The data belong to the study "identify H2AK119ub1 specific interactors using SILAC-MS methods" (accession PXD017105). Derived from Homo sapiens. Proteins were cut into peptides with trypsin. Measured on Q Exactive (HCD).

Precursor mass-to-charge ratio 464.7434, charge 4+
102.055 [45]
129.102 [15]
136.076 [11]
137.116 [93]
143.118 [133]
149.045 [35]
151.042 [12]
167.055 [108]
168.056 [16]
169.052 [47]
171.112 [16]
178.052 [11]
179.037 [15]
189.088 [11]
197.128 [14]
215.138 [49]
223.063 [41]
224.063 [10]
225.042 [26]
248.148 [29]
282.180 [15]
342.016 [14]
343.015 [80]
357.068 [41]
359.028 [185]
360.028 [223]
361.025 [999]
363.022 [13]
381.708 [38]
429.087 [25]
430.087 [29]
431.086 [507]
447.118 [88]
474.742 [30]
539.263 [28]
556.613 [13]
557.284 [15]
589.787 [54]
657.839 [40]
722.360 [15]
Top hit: AVELEK[+8.0142]TEADNAER[+10.0083]PR[+10.0083] (0.90)
Precursor error: +0.8 ppm | Bonds covered: 8 of 15 | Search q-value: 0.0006 | Protein's organism: Homo sapiens | Measured neutral mass: 1854.944 Da | Stretches of unproven order: A1-V2, E3-L4, A9-D10, N11-R14, P15-R16
Fragment matches:
102.055 → imm(E)
143.118 → a2
171.112 → b2
282.180 → y2
381.708 → y6(2+)
474.742 → y8(2+)
539.263 → y9(2+)
589.787 → y10(2+)
657.839 → y11(2+)
722.360 → y12(2+)